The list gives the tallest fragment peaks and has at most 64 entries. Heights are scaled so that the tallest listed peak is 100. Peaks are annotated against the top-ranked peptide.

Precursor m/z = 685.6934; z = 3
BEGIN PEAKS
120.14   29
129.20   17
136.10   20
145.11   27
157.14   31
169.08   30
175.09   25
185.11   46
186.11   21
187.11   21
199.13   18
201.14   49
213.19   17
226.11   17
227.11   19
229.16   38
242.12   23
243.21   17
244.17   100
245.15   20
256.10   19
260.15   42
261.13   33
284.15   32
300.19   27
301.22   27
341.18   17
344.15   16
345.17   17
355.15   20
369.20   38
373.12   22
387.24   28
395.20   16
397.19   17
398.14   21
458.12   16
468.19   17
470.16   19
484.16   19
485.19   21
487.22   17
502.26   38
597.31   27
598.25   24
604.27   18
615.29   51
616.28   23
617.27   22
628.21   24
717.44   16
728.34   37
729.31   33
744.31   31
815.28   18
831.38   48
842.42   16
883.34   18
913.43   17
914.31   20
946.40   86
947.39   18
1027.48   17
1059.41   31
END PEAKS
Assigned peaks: 175.09 -> y1+; 387.24 -> y3+; 502.26 -> y4+; 615.29 -> y5+; 744.31 -> y6+; 831.38 -> y7+; 946.40 -> y8+; 1059.41 -> y9+; 628.21 -> b6+; 883.34 -> b9+; 369.20 -> y3-H2O+; 485.19 -> y4-NH3+; 597.31 -> y5-H2O+; 616.28 -> y5+ isotope; 947.39 -> y8+ isotope
Top candidate: ANDIDVPSALIDSEIDVLR, secure, 99%
PTMs: none | Bond coverage: 10 of 18 | Order taken from the database: A1-V6, P7-A9, V17-L18

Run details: Sample: Salmonella phage SPN3US. Experimental condition: material: cells; medium: M9CA medium with glucose. Digestion: trypsin. Acquisition instrument: Orbitrap Fusion Lumos. The fragment scans are low resolution (about ±0.5 m/z).